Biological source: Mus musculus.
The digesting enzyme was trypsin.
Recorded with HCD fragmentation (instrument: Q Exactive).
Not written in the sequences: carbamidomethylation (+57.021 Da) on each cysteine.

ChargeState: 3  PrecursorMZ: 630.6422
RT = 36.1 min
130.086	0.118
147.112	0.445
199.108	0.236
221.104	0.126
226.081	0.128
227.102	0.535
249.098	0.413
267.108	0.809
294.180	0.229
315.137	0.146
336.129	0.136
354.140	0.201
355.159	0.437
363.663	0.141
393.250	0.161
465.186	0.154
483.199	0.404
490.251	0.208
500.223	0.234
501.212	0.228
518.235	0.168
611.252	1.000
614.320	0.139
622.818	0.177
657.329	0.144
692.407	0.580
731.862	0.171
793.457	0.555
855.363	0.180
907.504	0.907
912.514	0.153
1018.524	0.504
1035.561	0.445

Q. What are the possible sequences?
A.
1. EHSFQPEQNTGK[GG]VFK (confident, 99%)

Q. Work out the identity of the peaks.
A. 611.252 (b5-H2O+), 907.504 (y7+), 267.108 (b2+), 692.407 (y5+), 793.457 (y6+), 227.102 (internal PE), 1018.524 (y8-NH3+), 1035.561 (y8+), 147.112 (y1+), 355.159 (internal QPE), 249.098 (b2-H2O+), 483.199 (b4-H2O+), 199.108 (internal PE-CO), 500.223 (internal HSFQ), 294.180 (y2+), 501.212 (b4+), 354.140 (b3+), 855.363 (b7+), 622.818 (y10-NH3++), 393.250 (y3+), 315.137 (b5++), 363.663 (b6++), 336.129 (b3-H2O+), 130.086 (y1-NH3+)

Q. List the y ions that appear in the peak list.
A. y1, y2, y3, y5, y6, y7 and y8.